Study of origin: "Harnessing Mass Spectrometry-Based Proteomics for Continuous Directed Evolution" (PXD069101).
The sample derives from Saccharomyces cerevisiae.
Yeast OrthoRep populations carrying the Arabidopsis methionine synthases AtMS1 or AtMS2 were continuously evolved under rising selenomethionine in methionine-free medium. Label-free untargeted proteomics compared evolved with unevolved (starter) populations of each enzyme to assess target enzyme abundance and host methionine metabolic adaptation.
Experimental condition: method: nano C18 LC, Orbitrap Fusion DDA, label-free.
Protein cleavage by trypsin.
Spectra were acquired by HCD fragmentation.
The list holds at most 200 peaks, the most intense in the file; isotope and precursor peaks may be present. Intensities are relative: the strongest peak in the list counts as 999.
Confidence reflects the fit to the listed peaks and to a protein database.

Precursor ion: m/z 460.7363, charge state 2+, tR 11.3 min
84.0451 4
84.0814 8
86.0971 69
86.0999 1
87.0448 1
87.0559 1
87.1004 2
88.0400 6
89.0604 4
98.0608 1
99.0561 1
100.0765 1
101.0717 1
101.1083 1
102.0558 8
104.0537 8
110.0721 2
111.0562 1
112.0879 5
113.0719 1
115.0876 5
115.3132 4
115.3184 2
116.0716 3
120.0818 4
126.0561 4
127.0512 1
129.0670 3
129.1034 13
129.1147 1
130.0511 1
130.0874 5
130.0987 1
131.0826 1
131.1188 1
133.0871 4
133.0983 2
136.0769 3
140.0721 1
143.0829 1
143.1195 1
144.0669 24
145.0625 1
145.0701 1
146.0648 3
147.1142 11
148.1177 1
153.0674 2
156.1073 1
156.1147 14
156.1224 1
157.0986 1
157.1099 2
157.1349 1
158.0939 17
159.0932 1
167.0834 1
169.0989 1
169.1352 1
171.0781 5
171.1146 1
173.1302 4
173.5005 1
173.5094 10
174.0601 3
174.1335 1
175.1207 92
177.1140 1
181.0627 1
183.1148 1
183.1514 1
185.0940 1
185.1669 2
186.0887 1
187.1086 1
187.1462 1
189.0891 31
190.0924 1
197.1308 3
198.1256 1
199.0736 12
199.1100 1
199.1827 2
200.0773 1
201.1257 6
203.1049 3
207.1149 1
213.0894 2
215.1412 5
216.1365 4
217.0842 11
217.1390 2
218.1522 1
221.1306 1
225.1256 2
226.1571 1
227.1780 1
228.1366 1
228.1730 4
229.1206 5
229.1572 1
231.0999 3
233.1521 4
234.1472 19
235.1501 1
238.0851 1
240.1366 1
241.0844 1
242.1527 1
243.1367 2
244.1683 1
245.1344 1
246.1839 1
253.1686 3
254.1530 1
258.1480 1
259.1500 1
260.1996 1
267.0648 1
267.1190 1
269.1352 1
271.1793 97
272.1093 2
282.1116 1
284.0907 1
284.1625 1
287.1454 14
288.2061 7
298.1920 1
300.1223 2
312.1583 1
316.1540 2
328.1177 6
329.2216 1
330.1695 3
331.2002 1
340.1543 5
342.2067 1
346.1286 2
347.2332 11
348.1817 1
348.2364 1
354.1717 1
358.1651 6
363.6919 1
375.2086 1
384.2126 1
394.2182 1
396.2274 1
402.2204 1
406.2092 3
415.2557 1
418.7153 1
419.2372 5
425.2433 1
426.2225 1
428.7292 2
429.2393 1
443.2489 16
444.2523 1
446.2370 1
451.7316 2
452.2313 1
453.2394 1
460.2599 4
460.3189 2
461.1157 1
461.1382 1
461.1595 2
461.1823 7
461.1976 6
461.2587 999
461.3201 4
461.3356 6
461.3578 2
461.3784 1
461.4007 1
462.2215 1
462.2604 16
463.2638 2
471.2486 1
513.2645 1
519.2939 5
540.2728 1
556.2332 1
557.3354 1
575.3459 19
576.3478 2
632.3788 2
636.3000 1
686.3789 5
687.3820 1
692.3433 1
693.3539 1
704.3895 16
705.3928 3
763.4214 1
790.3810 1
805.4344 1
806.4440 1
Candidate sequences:
1. DTEIDLSK 0.99
Modified residues: none; Elemental formula: C38H65N9O17; Calculated mass: 919.4498 Da; Precursor error: +8.9 ppm; Intensity explained: 16%; Bonds covered: 6 of 7; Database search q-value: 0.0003; Taxon: Saccharomyces cerevisiae; Measured neutral mass: 919.458 Da
Assignments:
| m/z | ion |
|---|---|
| 84.05 | E-18 immonium |
| 84.08 | K-17 immonium |
| 86.10 | L/I immonium |
| 88.04 | a1 |
| 101.11 | K immonium |
| 102.06 | E immonium |
| 129.10 | y1-18 |
| 130.09 | y1-17 |
| 147.11 | y1 |
| 148.12 | y1 isotope |
| 189.09 | a2 |
| 190.09 | a2 isotope |
| 199.07 | b2-18 |
| 200.08 | b2-18 isotope |
| 216.14 | y2-18 |
| 217.08 | b2 |
| 234.15 | y2 |
| 235.15 | y2 isotope |
| 316.15 | internal DLS |
| 328.12 | b3-18 |
| 329.22 | y3-18 |
| 340.15 | internal EID-18 |
| 342.21 | internal IDL |
| 346.13 | b3 |
| 347.23 | y3 |
| 348.24 | y3 isotope |
| 358.17 | internal EID |
| 394.22 | y7-18(2+) |
| 429.24 | internal IDLS |
| 444.25 | y4-18 |
| 451.73 | precursor-18(2+) |
| 452.23 | precursor-18(2+) isotope |
| 471.25 | internal EIDL |
| 556.23 | b5-18 |
| 557.34 | y5-18 |
| 575.35 | y5 |
| 576.35 | y5 isotope |
| 686.38 | y6-18 |
| 687.38 | y6-18 isotope |
| 704.39 | y6 |
| 705.39 | y6 isotope |
| 805.43 | y7 |
| 806.44 | y7 isotope |